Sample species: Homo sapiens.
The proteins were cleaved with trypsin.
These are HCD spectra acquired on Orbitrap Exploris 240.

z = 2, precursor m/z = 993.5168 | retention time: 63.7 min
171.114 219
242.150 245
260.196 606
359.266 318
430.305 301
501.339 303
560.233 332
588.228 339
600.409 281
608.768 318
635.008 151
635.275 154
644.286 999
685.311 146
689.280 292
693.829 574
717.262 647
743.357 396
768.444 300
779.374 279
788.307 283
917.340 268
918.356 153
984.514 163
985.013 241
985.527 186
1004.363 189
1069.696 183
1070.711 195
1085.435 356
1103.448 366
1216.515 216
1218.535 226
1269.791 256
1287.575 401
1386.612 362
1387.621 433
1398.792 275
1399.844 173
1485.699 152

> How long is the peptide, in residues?
The peptide is 19 residues long.

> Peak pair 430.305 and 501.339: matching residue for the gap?
The residue mass of alanine (A) is 71.037, which matches the gap of 71.034.

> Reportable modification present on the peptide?
No modifications to list.

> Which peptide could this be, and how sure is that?
GFMDHEAESVLAVVAAVLK (0.99)

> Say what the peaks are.
internal-AV at 171.114; internal-VAA at 242.150; y2 at 260.196; y3 at 359.266; y4 at 430.305; y5 at 501.339; b5 at 588.228; y6 at 600.409; b11^2 at 608.768; b12-H2O^2 at 635.275; b12^2 at 644.286; b13^2 at 693.829; b6 at 717.262; b14^2 at 743.357; y15^2 at 768.444; b7 at 788.307; b8 at 917.340; precursor-H2O^2 at 984.514; precursor-NH3^2 at 985.013; b9 at 1004.363; y11 at 1069.696; b10-H2O at 1085.435; b10 at 1103.448; b11 at 1216.515; y13 at 1269.791; b12 at 1287.575; b13 at 1386.612; b13 isotope at 1387.621; b14 at 1485.699